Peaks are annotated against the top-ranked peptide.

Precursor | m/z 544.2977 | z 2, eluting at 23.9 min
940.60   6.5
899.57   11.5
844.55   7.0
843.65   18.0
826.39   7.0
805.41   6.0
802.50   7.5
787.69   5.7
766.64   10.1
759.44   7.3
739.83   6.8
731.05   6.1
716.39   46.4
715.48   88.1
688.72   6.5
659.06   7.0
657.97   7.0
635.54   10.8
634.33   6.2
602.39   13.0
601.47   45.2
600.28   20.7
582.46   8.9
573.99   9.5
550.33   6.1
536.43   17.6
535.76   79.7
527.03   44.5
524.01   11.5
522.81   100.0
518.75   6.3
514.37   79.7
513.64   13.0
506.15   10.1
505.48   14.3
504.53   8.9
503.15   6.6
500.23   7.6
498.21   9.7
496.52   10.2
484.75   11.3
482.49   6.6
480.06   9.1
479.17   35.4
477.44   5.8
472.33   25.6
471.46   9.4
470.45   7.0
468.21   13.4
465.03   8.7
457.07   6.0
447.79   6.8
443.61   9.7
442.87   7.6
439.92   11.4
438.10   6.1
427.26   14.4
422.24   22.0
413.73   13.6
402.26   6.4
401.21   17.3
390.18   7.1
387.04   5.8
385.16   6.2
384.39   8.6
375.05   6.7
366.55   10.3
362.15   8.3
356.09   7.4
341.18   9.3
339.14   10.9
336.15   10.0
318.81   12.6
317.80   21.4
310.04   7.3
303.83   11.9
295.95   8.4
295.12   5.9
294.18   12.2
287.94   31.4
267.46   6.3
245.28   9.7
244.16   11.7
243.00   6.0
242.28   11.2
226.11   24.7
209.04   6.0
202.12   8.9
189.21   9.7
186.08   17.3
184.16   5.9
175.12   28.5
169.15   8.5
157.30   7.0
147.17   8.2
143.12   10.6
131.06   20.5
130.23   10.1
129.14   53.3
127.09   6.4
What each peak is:
| m/z | ion |
|---|---|
| 715.48 | y6 |
| 535.76 | prec-H2O^2+ |
| 716.39 | y6 13C |
| 601.47 | y5 |
| 479.17 | y8^2+ |
| 287.94 | y2 |
| 175.12 | y1 |
| 472.33 | y4 |
| 422.24 | y7^2+ |
| 131.06 | b1 |
| 843.65 | y7 |
| 401.21 | y3 |
| 602.39 | y5 13C |
| 356.09 | b3-NH3 |
| 844.55 | y7 13C |
| 826.39 | y7-NH3 |
| 940.60 | y8-NH3 |
| 402.26 | y3 13C |
Sequences that fit: {"(carb)-SNKNEALLR": "highly likely, 85%"}
Mods: carbamylation on the N-terminus; Molecular formula: C44H78N16O16; Monoisotopic mass: 1086.5782 Da; Protein's organism: Methylorubrum extorquens; Measured neutral mass: 1086.581 Da; Order not fixed by the main ion series: none

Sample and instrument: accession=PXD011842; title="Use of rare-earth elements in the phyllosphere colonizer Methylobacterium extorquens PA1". Material from Methylorubrum extorquens PA1 was analysed. Recorded for this sample: strain: PA1; material: bacterial cells. Cleavage enzyme: trypsin. These are HCD spectra acquired on Orbitrap Fusion. Expect fragment mass errors of up to 0.5 m/z.